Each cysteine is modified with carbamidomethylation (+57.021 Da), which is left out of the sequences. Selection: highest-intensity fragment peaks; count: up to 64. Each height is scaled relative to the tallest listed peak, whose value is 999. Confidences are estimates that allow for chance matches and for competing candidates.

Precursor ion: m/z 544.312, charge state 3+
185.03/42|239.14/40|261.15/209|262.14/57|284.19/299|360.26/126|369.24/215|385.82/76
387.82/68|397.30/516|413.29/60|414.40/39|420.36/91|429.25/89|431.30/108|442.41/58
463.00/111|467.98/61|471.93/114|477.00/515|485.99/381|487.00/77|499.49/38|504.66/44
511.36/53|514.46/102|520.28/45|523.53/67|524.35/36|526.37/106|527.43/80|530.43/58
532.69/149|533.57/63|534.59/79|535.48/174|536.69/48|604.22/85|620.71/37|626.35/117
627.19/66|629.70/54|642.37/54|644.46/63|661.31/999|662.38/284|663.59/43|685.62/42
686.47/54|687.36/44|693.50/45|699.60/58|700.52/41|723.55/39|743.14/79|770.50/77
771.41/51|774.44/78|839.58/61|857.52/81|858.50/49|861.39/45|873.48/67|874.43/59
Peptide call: KISLVTGASLGNDLDK [confident]
Modifications: none; Formula: C70H123N19O25; Calculated mass: 1629.8938 Da; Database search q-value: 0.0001; Neutral mass: 1629.914 Da
Fragment annotation:
b8++ 385.82
b9-H2O++ 420.36
b9++ 429.25
y8++ 431.30
b4 442.41
b10-H2O++ 477.00
b10++ 485.99
b11++ 514.46
y5 604.22
b6 642.37
y6 661.31
y6 13C 662.38
b8 770.50
y7 774.44
b9 857.52
b9 13C 858.50
y8 861.39

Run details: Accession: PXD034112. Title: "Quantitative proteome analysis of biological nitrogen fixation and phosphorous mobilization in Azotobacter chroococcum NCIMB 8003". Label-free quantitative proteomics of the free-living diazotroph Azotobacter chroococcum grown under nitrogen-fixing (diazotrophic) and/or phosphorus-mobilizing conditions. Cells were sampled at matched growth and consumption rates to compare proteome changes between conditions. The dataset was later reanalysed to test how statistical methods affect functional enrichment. Recorded for this sample: organism: Azotobacter chroococcum; strain: NCIMB 8003; material: cells. The digesting enzyme was trypsin. Setup: Orbitrap Fusion, CID. Expect fragment mass errors of up to 0.5 m/z.